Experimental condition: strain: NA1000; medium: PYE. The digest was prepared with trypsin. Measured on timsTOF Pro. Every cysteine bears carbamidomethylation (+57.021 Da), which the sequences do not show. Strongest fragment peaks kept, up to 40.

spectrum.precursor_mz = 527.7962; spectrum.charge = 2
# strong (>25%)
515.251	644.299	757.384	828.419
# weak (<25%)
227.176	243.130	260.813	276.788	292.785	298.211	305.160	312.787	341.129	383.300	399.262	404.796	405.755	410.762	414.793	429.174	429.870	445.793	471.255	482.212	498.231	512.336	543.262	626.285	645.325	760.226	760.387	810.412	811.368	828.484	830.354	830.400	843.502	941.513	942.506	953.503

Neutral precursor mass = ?
1053.578 Da, from (m/z − 1.00728) × 2.

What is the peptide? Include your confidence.
1) LLALEPNER, 99%

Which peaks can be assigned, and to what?
227.18,b2
298.21,b3
471.26,y8^2+
498.23,y4-17
515.25,y4
626.29,y5-18
644.30,y5
757.38,y6
810.41,y7-18
828.42,y7
941.51,y8

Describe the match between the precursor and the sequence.
m/z (calc) = 527.7982; error = -3.8 ppm.

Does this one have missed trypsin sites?
Zero missed sites.

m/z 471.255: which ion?
m/z 471.255 corresponds to y8^2+, i.e. the last 8 residues (LALEPNER), charge 2+.